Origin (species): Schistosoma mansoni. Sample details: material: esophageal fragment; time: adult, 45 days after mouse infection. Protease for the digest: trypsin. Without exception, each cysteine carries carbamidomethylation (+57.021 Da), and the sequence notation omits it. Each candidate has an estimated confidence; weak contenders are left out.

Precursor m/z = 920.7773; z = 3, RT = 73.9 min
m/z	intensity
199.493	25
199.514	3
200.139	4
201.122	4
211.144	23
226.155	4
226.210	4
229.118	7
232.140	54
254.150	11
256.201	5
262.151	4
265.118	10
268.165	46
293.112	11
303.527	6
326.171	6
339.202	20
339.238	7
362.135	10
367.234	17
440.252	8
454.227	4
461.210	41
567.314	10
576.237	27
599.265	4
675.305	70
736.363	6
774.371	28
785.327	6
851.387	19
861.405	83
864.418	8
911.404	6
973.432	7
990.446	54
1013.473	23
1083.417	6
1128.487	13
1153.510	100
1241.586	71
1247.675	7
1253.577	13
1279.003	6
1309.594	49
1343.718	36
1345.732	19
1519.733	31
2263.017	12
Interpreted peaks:
201.122,a2
211.144,internal PL
229.118,b2
232.140,y2
265.118,internal YE-CO
268.165,internal PIG
293.112,internal YE
326.171,b3
339.202,internal PLQ
367.234,internal PIGV
440.252,internal PLQT
454.227,internal DPLQ
461.210,y4
567.314,b5
576.237,y5
675.305,y6
774.371,y7
861.405,y8
990.446,y9
1153.510,y10
1241.586,b11
1309.594,y12
1519.733,y14
Assignment: LDPLQTCGENLPIGVYESVVDNDGR
Probability correct: 99%
Chemical formula: C117H186N32O43S
Theoretical neutral mass: 2759.3072 Da
Precursor mass error: +1.0 ppm
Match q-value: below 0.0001
Taxon: Schistosoma mansoni
Precursor neutral mass: 2759.310 Da